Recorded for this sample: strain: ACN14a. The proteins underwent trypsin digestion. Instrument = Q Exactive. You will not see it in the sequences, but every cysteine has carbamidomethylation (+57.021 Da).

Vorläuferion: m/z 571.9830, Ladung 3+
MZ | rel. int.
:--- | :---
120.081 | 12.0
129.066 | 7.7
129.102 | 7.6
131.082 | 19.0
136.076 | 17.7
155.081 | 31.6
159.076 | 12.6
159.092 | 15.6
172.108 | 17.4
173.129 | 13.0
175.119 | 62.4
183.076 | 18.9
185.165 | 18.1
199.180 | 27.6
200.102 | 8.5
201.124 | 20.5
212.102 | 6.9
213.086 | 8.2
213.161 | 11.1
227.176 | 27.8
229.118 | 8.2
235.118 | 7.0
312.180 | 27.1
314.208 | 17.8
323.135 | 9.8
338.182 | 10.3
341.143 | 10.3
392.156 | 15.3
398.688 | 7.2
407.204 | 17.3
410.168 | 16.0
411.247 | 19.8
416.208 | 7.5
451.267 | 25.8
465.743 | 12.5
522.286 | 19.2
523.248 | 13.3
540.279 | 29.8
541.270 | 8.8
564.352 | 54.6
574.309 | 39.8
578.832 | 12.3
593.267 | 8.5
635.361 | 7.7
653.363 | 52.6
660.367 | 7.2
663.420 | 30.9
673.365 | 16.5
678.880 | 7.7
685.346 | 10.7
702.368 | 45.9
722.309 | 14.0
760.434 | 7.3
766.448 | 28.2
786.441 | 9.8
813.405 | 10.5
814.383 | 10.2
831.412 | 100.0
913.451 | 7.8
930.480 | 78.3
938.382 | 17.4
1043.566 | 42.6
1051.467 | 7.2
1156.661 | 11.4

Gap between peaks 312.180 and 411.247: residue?
gap=99.067; residue=valine (V); residue mass=99.068

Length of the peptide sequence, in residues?
Length: 15 residues.

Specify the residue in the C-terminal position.
Arginine (R).

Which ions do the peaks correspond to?
y1 +R	175.119
y2 +H	312.180
y3 +V	411.247
y4 +Y	574.309
y5 +Q	702.368
y6 +E	831.412
y6^2	416.208
y7 +V	930.480
y7^2	465.743
y8 +L	1043.566
y8^2	522.286
y9 +L	1156.661
y9^2	578.832
y11^2 +SL	678.880
b2 +QA	200.102
y5-NH3	685.346
y6-H2O	813.405
y6-NH3	814.383
y6-H2O^2	407.204
y7-NH3	913.451
b2-NH3	183.076
b4-NH3	341.143
b6-H2O	540.279
b7-H2O	653.363
b8-H2O	766.448
a2	172.108
internal AG	129.066
internal GT-CO	131.082
internal GT	159.076
internal SL-CO	173.129
internal LV-CO	185.165
internal LL-CO	199.180
internal SL	201.124
internal LV	213.161
internal LL	227.176
internal VE	229.118
internal SLL	314.208
Imm-Y	136.076

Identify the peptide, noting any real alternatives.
{"QAGTSLLLVEQYVHR": "99%"}